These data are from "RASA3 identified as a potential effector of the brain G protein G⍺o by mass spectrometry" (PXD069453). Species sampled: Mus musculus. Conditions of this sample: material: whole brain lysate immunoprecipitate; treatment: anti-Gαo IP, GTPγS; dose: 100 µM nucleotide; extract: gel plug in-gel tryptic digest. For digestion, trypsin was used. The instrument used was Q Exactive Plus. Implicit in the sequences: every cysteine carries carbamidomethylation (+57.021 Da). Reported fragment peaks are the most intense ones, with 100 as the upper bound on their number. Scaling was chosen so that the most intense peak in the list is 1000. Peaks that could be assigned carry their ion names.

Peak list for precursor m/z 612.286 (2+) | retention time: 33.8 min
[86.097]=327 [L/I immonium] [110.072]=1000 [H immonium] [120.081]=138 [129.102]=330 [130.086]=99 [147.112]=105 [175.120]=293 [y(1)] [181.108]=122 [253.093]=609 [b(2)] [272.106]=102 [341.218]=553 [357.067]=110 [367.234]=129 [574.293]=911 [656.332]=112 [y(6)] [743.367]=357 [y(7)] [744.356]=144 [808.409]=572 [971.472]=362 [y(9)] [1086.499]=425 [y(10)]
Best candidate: HDIDSPPASER, probability 0.99
Chemical formula: C50H78N16O20
Calculated monoisotopic mass: 1222.5578 Da
Intensity explained: 51%
Bond coverage: 5 of 10
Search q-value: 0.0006
Protein's organism: Mus musculus
Measured neutral mass: 1222.557 Da